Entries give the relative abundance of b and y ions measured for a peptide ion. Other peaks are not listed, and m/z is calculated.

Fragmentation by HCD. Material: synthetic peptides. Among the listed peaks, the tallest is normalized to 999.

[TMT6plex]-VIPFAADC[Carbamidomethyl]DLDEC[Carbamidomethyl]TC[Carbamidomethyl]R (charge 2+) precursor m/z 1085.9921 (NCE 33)
m=175.119 h=40 [y1]
m=329.239 h=999 [b1]
m=335.150 h=20 [y2]
m=436.197 h=20 [y3]
m=442.323 h=989 [b2]
m=539.375 h=20 [b3]
m=596.228 h=80 [y4]
m=686.444 h=60 [b4]
m=725.271 h=290 [y5]
m=757.481 h=60 [b5]
m=828.518 h=30 [b6]
m=840.297 h=30 [y6]
m=865.334 h=50 [y14(2+)]
m=921.876 h=20 [y15(2+)]
m=943.545 h=70 [b7]
m=953.382 h=150 [y7]
m=1068.408 h=20 [y8]
m=1218.603 h=40 [b9]
m=1228.439 h=90 [y9]
m=1343.466 h=30 [y10]
m=1414.503 h=40 [y11]
m=1446.714 h=30 [b11]
m=1485.540 h=30 [y12]
m=1632.609 h=10 [y13]
m=1729.661 h=90 [y14]

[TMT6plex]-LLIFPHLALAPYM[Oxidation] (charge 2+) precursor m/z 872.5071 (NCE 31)
m=166.053 h=120 [y1]
m=329.117 h=150 [y2]
m=343.254 h=90 [b1]
m=426.169 h=999 [y3]
m=456.338 h=180 [b2]
m=475.805 h=609 [b6(2+)]
m=497.206 h=240 [y4]
m=532.347 h=410 [b7(2+)]
m=567.865 h=699 [b8(2+)]
m=569.422 h=220 [b3]
m=610.291 h=20 [y5]
m=624.408 h=330 [b9(2+)]
m=659.926 h=320 [b10(2+)]
m=681.328 h=30 [y6]
m=716.491 h=519 [b4]
m=789.984 h=30 [b12(2+)]
m=813.544 h=30 [b5]
m=950.602 h=160 [b6]
m=1028.523 h=20 [y9]
m=1063.687 h=120 [b7]
m=1134.724 h=110 [b8]
m=1247.808 h=120 [b9]
m=1318.845 h=180 [b10]

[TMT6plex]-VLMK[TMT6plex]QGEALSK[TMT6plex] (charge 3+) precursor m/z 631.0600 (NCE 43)
m=329.239 h=999 [b1]
m=376.276 h=390 [y1]
m=442.323 h=649 [b2]
m=463.308 h=619 [y2]
m=465.814 h=150 [b4(2+)]
m=529.843 h=130 [b5(2+)]
m=558.354 h=130 [b6(2+)]
m=573.363 h=280 [b3]
m=576.392 h=310 [y3]
m=622.875 h=460 [b7(2+)]
m=647.429 h=370 [y4]
m=658.394 h=270 [b8(2+)]
m=659.908 h=100 [y8(2+)]
m=714.936 h=90 [b9(2+)]
m=725.429 h=140 [y9(2+)]
m=758.452 h=40 [b10(2+)]
m=776.472 h=130 [y5]
m=781.971 h=170 [y10(2+)]
m=833.493 h=390 [y6]
m=930.621 h=50 [b4]
m=961.552 h=190 [y7]
m=1244.744 h=40 [b7]